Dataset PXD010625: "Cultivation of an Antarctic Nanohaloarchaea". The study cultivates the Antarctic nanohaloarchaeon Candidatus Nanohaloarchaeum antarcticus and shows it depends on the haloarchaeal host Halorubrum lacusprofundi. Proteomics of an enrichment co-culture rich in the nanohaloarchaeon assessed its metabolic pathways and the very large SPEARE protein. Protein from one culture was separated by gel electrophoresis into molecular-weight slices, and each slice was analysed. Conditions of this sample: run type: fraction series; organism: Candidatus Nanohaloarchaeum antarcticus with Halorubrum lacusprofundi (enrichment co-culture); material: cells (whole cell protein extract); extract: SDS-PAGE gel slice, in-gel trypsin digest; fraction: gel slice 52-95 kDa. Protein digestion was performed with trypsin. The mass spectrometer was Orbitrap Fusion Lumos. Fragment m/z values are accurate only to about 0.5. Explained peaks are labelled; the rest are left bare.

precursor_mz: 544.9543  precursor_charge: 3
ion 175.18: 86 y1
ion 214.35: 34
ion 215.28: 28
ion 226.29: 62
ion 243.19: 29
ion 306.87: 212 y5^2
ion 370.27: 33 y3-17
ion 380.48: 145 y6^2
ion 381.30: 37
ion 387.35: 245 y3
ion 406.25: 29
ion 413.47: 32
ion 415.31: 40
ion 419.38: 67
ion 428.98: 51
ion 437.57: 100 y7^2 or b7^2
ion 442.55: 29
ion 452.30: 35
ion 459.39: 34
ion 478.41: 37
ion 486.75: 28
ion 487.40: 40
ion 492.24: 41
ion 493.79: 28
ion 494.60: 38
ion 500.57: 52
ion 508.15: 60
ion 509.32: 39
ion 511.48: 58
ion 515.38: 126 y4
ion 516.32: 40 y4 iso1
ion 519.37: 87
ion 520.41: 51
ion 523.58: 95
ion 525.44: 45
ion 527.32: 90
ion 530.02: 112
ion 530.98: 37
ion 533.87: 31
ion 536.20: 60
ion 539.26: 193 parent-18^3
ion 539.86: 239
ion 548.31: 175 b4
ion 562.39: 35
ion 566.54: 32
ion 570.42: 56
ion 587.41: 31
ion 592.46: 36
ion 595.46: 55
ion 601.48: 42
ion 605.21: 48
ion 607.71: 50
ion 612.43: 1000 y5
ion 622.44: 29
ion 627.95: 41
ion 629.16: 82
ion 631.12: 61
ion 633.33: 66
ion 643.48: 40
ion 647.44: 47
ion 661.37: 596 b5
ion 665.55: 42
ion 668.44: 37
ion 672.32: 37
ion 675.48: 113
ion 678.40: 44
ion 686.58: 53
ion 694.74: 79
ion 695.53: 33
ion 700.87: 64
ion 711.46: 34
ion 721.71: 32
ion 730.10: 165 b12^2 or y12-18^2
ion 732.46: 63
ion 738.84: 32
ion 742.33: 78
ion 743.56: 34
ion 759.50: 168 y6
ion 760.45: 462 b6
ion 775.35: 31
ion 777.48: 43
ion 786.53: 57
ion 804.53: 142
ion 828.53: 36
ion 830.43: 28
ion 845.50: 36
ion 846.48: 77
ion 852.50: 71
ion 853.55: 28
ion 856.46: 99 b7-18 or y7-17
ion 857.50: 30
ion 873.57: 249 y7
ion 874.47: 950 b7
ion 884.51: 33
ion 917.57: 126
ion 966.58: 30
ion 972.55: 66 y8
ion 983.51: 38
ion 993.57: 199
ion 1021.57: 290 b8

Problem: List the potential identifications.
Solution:
#1 RFDEIVNFPKPDR - 99%

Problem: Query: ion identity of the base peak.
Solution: m/z 612.43 corresponds to y5, i.e. the last 5 residues (PKPDR), charge 1+.

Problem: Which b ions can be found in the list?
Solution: b4, b5, b6, b7 and b8.

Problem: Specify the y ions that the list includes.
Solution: y1, y3, y4, y5, y6, y7 and y8.